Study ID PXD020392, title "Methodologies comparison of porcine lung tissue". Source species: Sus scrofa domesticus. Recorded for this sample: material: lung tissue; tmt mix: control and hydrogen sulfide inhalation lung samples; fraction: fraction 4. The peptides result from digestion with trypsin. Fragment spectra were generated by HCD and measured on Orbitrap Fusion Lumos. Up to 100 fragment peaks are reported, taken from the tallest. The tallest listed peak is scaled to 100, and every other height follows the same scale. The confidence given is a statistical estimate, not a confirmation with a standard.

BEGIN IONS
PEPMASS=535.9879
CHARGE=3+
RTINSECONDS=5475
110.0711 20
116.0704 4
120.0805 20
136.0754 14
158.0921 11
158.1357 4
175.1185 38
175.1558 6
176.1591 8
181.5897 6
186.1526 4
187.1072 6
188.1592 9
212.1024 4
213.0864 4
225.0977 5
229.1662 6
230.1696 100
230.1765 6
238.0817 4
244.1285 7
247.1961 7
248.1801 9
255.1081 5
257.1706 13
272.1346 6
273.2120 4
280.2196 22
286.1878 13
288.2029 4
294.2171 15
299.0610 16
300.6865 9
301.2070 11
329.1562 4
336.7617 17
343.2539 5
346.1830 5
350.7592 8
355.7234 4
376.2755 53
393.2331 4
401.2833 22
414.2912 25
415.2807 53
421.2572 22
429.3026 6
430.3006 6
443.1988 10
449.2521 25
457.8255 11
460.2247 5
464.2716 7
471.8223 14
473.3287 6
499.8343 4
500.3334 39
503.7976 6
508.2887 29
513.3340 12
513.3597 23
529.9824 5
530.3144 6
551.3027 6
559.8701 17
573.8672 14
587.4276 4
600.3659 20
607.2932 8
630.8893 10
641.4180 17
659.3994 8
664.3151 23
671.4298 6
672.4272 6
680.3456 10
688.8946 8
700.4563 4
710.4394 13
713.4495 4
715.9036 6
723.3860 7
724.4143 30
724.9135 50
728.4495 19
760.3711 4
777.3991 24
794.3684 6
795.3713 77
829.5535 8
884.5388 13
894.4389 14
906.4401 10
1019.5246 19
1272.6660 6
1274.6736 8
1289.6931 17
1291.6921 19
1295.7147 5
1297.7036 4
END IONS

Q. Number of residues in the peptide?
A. The peptide has 10 residues.

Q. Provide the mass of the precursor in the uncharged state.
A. The neutral mass is 1604.942 Da, from (m/z − 1.00728) × 3.

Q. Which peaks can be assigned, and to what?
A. y1 +R = 175.12; y3 +GN = 346.18; y4 +N = 460.22; y5 +F = 607.29; y6 +G = 664.32; y7 +I = 777.40; y8 +E = 906.44; y9 +L = 1019.52; b1 +(tmt)-K(tmt) = 587.43; b1++ = 294.22; b2++ +L = 350.76; b3 +E = 829.55; b3++ = 415.28; b4++ +I = 471.82; b5++ +G = 500.33; b6++ +F = 573.87; b7++ +N = 630.89; b8++ +G = 659.40; y1-NH3 = 158.09; y2-NH3 = 272.13; y3-NH3 = 329.16; y4-NH3 = 443.20; y7-NH3 = 760.37; precursor-H2O+++ = 529.98; precursor-NH3+++ = 530.31; immonium F = 120.08; intact tag = 230.17

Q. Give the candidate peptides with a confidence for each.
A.
- (tmt)-K(tmt)LEIGFNGNR | 99%
Apparently also in the isolation window: (tmt)-SFSEDVISHK(tmt)/3 at m/z 536.30, with y1 = 376.28; b2 = 464.27; y2 = 513.33; b3 = 551.30; y3 = 600.37; b4 = 680.35; y4 = 713.45; b5 = 795.37; b6 = 894.44